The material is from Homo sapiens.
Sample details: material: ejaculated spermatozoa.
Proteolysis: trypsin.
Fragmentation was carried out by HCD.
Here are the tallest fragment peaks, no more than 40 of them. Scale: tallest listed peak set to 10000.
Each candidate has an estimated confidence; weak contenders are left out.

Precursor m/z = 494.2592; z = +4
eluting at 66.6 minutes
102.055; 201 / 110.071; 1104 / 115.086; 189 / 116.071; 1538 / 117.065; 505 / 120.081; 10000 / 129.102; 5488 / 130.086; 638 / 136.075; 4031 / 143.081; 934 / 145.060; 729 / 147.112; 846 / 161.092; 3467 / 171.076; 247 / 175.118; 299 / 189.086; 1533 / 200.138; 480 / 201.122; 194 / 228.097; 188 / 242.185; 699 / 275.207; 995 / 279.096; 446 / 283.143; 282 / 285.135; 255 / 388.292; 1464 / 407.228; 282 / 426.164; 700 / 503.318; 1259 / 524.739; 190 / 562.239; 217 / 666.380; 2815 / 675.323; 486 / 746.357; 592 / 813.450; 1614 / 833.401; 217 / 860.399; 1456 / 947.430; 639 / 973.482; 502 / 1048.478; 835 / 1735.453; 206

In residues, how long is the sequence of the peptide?
17 residues.

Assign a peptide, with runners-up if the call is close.
TSGGYFHLANIFYDLKK (confidence 0.99)

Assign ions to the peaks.
y1 +K 147.112 | y2 +K 275.207 | y3 +L 388.292 | y4 +D 503.318 | y5 +Y 666.380 | y6 +F 813.450 | y6^2 407.228 | b2 +TS 189.086 | b10 1048.478 | b10^2 524.739 | y1-18 129.102 | y1-17 130.086 | b2-18 171.076 | b3-18 228.097 | a2 161.092 | int SG-28 117.065 | int SG 145.060 | int LK 242.185 | int YD 279.096 | int FH 285.135 | int FYD 426.164 | imm H 110.071 | imm F 120.081 | imm Y 136.075

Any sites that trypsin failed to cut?
Yes, 1; the enzyme did not cut after K16.

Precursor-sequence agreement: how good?
From the calculated m/z, 494.2585, an error of +1.5 ppm follows.

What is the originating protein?
Zinc finger MYND domain-containing protein 12 (ZMYND12, Q9H0C1), residues 213 to 229.